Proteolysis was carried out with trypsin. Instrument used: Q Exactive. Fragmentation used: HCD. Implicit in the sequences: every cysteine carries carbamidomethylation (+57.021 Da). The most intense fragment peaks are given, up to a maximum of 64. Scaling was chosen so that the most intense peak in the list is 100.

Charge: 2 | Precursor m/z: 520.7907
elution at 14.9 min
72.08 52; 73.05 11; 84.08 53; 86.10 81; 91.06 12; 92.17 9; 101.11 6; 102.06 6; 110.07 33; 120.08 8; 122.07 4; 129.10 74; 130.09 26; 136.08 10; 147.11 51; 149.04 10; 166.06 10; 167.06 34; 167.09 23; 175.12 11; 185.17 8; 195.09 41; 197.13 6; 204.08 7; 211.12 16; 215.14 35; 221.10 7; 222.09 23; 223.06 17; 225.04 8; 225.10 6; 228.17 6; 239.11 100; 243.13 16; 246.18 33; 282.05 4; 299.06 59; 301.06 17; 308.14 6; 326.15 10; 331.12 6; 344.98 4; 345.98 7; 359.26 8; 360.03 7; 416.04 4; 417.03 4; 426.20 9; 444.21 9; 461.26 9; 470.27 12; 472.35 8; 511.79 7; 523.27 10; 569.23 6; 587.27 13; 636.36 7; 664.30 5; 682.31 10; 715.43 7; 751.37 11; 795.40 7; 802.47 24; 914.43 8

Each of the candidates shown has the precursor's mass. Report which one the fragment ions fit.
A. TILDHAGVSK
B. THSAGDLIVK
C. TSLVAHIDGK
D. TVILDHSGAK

B, peptide THSAGDLIVK. Count the b and y ions that match: 3 for A, 12 for B, 2 for C and 2 for D.

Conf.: very high
What each peak is:
239.11  b2
86.10  imm L/I
129.10  y1-H2O
84.08  imm K-NH3
72.08  imm V
147.11  y1
110.07  imm H
246.18  y2
130.09  y1-NH3
802.47  y8
211.12  a2
470.27  y9(2+)
682.31  b7
326.15  b3
461.26  y9-H2O(2+)
472.35  y4
359.26  y3
795.40  b8
221.10  b2-H2O
511.79  parent-H2O(2+)
715.43  y7
225.10  int. HS
569.23  b6
228.17  y2-H2O
308.14  b3-H2O
101.11  imm K
331.12  int. SAGD
664.30  b7-H2O